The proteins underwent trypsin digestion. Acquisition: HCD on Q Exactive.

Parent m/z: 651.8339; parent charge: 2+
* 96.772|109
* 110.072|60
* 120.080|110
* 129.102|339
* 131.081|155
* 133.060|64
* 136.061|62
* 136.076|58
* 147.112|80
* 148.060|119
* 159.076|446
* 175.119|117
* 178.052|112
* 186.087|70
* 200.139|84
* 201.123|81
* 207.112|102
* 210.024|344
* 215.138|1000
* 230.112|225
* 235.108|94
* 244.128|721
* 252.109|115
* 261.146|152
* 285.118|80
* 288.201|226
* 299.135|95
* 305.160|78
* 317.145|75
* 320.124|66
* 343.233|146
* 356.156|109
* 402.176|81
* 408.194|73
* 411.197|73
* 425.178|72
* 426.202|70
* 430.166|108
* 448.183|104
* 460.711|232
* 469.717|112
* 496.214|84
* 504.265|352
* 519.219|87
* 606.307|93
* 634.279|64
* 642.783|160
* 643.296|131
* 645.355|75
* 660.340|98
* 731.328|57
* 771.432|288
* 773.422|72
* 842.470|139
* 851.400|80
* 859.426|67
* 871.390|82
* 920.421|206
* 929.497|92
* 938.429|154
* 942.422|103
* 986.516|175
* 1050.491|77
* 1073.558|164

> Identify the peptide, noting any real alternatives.
SAASGSAGGGSVAKPV [confident, 99%]

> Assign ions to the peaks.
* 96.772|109 ?
* 110.072|60 ?
* 120.080|110 ?
* 129.102|339 ?
* 131.081|155 a(2)+
* 133.060|64 ?
* 136.061|62 ?
* 136.076|58 ?
* 147.112|80 ?
* 148.060|119 ?
* 159.076|446 b(2)+
* 175.119|117 ?
* 178.052|112 ?
* 186.087|70 int. AGG
* 200.139|84 ?
* 201.123|81 ?
* 207.112|102 ?
* 210.024|344 ?
* 215.138|1000 y(2)+
* 230.112|225 b(3)+
* 235.108|94 ?
* 244.128|721 int. GSV
* 252.109|115 ?
* 261.146|152 ?
* 285.118|80 ?
* 288.201|226 ?
* 299.135|95 b(4)-H2O+
* 305.160|78 ?
* 317.145|75 b(4)+
* 320.124|66 ?
* 343.233|146 y(3)+
* 356.156|109 b(5)-H2O+
* 402.176|81 ?
* 408.194|73 ?
* 411.197|73 ?
* 425.178|72 ?
* 426.202|70 ?
* 430.166|108 ?
* 448.183|104 ?
* 460.711|232 ?
* 469.717|112 ?
* 496.214|84 ?
* 504.265|352 ?
* 519.219|87 ?
* 606.307|93 ?
* 634.279|64 ?
* 642.783|160 ?
* 643.296|131 ?
* 645.355|75 ?
* 660.340|98 ?
* 731.328|57 ?
* 771.432|288 y(9)+
* 773.422|72 ?
* 842.470|139 y(10)+
* 851.400|80 ?
* 859.426|67 ?
* 871.390|82 b(12)-H2O+
* 920.421|206 ?
* 929.497|92 y(11)+
* 938.429|154 ?
* 942.422|103 b(13)-H2O+
* 986.516|175 y(12)+
* 1050.491|77 ?
* 1073.558|164 y(13)+

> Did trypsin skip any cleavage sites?
None present.

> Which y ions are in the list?
y2, y3, y9, y10, y11, y12 and y13.